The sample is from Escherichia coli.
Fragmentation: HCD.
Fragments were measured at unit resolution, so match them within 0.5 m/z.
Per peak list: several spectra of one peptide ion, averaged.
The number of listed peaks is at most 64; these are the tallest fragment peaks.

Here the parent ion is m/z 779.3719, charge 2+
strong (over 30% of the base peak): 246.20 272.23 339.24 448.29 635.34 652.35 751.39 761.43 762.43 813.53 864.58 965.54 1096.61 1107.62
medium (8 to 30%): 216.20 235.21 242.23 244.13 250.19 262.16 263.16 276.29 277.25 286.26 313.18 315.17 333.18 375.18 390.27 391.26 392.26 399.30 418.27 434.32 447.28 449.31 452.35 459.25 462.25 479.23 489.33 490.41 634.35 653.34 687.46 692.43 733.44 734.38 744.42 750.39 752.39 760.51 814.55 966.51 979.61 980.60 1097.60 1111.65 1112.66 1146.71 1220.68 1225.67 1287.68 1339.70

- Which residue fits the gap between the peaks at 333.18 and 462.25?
  Subtraction gives 129.07, which matches the residue mass of glutamate (E) (129.04).

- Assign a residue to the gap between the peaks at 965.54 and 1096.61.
  The residue mass of methionine (M) is 131.04, which matches the gap of 131.07.

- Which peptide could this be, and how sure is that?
  AFNEMTLVYAGDAR
Probability correct: 99%

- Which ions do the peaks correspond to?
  {"965.54": "y(9)+", "652.35": "y(6)+", "246.20": "y(2)+", "751.39": "y(7)+", "864.58": "y(8)+", "1096.61": "y(10)+", "635.34": "y(6)-NH3+", "966.51": "y(9)+ isotope", "1097.60": "y(10)+ isotope", "489.33": "y(5)+", "653.34": "y(6)+ isotope", "1225.67": "y(11)+", "333.18": "b(3)+", "752.39": "y(7)+ isotope", "462.25": "b(4)+", "1339.70": "y(12)+", "634.35": "y(6)-H2O+", "418.27": "y(4)+", "315.17": "b(3)-H2O+", "734.38": "y(7)-NH3+", "434.32": "a(4)+", "733.44": "y(7)-H2O+"}